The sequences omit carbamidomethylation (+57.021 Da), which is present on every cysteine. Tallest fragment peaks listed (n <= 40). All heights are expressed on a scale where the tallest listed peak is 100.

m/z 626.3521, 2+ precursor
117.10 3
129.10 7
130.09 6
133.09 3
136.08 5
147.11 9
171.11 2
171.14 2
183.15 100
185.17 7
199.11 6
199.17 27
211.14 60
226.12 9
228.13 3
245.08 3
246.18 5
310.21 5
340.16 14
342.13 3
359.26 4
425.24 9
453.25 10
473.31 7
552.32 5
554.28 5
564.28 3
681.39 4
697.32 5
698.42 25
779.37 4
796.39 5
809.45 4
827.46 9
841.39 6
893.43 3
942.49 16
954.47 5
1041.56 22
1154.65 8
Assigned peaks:
y1	147.11
y2	246.18
y3	359.26
y4	473.31
y6	698.42
y7	827.46
y8	942.49
y9	1041.56
y10	1154.65
b2	211.14
b3	310.21
b4	425.24
b5	554.28
b8	893.43
y1-H2O	129.10
y1-NH3	130.09
y6-NH3	681.39
y7-H2O	809.45
a2	183.15
PQ internal	226.12
NL internal	228.13
DE internal	245.08
PQN internal	340.16
DEP internal	342.13
PQNL internal	453.25
PQNLV internal	552.32
Sequences that fit:
1) PLVDEPQNLVK: confident, 99%
Elemental formula: C56H94N14O18 | Share of listed intensity explained: 81% | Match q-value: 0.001 | Residues the ladder does not order: P6-Q7

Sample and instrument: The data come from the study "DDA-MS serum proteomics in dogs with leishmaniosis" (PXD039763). Material from Canis lupus familiaris was analysed. Sample conditions: material: serum; extract: SCX elution 100 mM NH4HCO3. The peptides come from proteins digested with trypsin. For these measurements the instrument was Q Exactive.